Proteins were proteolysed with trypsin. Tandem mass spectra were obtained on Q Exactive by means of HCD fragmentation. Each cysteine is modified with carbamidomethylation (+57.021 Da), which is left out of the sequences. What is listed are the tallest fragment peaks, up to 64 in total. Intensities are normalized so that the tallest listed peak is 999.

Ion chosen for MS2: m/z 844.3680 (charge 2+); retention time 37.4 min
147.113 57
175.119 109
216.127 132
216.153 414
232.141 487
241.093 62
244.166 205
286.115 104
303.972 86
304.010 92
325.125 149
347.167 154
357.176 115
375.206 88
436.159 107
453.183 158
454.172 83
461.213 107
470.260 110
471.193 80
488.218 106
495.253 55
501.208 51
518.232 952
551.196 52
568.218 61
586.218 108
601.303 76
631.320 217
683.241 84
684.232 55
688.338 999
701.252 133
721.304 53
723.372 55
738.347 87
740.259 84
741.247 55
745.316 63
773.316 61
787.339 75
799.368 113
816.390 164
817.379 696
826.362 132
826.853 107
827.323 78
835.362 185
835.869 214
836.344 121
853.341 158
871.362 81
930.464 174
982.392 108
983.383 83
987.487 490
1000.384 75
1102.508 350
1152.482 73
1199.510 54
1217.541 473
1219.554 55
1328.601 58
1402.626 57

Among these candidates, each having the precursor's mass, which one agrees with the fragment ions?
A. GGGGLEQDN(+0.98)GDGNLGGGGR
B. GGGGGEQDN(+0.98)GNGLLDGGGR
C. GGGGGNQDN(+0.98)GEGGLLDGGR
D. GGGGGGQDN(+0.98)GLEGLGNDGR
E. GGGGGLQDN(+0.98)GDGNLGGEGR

Choose D, GGGGGGQDN(+0.98)GLEGLGNDGR. The matched b and y ions number 3 for A, 6 for B, 6 for C, 20 for D and 5 for E.

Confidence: almost certain, 99%
Interpreted peaks:
175.119 y1
232.141 y2
286.115 b5
325.125 b6-H2O
347.167 y3
357.176 int GLEG
453.183 b7-H2O
454.172 b7-NH3
461.213 y4
471.193 b7
501.208 y5-NH3
518.232 y5
568.218 b8-H2O
586.218 b8
631.320 y6
683.241 b9-H2O
684.232 b9-NH3
688.338 y7
701.252 b9
740.259 b10-H2O
741.247 b10-NH3
787.339 y17++
799.368 y8-H2O
817.379 y8
835.362 precursor-H2O++
835.869 precursor-NH3++
853.341 b11-H2O
871.362 b11
930.464 y9
982.392 b12-H2O
983.383 b12-NH3
987.487 y10
1000.384 b12
1102.508 y11
1152.482 b14-H2O
1199.510 y12-H2O
1217.541 y12
1402.626 y14